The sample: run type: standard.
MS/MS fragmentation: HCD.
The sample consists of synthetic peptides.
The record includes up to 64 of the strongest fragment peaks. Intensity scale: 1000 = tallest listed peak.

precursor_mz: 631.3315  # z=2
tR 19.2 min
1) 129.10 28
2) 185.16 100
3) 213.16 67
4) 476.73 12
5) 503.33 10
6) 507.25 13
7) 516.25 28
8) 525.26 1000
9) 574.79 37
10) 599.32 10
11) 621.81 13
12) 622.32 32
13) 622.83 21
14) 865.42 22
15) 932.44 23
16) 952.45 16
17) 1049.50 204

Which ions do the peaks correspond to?
y4 (503.33); y7 (865.42); y8 (952.45); y8++ (476.73); y9 (1049.50); y9++ (525.26); y10++ (574.79); b2 (213.16); y9-H2O++ (516.25); a2 (185.16)

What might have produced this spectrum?
1. IVPSSC(cam)DSLKR	0.99